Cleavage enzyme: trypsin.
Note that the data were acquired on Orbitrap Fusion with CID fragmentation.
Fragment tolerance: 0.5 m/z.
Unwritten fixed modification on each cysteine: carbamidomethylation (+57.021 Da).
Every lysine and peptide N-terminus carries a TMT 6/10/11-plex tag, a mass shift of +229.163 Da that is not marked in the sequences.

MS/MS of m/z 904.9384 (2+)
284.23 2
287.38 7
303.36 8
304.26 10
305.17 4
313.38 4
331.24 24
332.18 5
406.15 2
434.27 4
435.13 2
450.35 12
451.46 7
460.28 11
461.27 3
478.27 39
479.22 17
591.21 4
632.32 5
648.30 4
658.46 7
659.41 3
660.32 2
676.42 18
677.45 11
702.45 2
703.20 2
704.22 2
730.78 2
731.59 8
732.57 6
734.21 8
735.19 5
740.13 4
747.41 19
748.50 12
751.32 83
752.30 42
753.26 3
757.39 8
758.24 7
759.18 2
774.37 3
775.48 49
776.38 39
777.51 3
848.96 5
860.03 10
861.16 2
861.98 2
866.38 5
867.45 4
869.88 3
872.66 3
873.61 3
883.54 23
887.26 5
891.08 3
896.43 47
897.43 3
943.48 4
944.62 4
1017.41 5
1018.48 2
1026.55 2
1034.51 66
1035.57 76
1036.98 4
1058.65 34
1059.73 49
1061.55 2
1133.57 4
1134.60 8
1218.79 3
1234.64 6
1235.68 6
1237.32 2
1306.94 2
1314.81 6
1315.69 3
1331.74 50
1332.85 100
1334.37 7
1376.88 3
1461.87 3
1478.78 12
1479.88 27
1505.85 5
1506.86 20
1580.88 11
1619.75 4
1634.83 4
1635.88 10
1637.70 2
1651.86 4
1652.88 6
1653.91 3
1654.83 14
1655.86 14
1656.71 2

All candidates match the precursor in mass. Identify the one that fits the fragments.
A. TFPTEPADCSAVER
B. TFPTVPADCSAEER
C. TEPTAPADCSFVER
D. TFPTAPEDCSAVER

Choice B (TFPTVPADCSAEER). The matched b and y ions number 11 for A, 21 for B, 9 for C and 12 for D.

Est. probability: 99%
Fragment matches: 751.32 (y6), 1034.51 (y9), 1331.74 (y12), 775.48 (b5), 896.43 (prec-H2O 2+), 752.30 (y6 iso1), 478.27 (b2), 1058.65 (b8), 331.24 (b1), 747.41 (a5), 676.42 (b4), 479.22 (b2 iso1), 450.35 (a2), 1478.78 (y13), 460.28 (b2-H2O), 677.45 (b4 iso1), 304.26 (y2), 757.39 (b5-H2O), 303.36 (a1), 658.46 (b4-H2O), 1234.64 (y11), 866.38 (y7), 1017.41 (y9-NH3), 1505.85 (b12), 591.21 (y5), 1133.57 (y10), 1634.83 (b13), 872.66 (b6), 1218.79 (b9), 461.27 (b2-H2O iso1), 1018.48 (y9-NH3 iso1)